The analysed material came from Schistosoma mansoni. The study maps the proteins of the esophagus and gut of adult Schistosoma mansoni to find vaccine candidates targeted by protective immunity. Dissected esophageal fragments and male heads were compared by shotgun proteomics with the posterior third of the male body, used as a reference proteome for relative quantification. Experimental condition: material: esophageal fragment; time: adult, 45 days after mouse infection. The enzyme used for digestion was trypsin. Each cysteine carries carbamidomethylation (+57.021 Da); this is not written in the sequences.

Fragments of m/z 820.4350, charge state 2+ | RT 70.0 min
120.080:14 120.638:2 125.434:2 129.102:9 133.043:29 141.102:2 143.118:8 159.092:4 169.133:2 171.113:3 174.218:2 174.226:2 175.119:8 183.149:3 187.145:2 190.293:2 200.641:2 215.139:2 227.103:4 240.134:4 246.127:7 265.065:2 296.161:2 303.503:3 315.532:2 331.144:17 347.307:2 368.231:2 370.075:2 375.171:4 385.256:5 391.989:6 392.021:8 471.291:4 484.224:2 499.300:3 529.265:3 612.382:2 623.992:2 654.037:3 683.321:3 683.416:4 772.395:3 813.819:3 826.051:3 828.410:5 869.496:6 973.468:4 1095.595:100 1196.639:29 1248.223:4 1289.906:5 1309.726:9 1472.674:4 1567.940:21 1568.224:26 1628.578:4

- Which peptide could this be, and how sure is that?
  {"GLCITPEWALNPLR": "99%"}

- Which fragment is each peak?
  y9 at 1095.595 | y10 at 1196.639 | Imm-C(cam) at 133.043 | b3 at 331.144 | y11 at 1309.726 | y1 at 175.119 | a2 at 143.118 | y7 at 869.496 | y3 at 385.256 | Imm-W at 159.092 | PE internal at 227.103 | y6 at 683.416 | CIT internal at 375.171 | y4 at 499.300 | b2 at 171.113 | y5 at 612.382 | y3-NH3 at 368.231 | IT-CO internal at 187.145 | IT internal at 215.139

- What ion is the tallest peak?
  m/z 1095.595, ion y9, the last 9 residues (PEWALNPLR), charge 1+.

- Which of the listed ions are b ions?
  b2 and b3.

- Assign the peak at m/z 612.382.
  The signal at m/z 612.382 is annotated y5: the last 5 residues (LNPLR), charge 1+.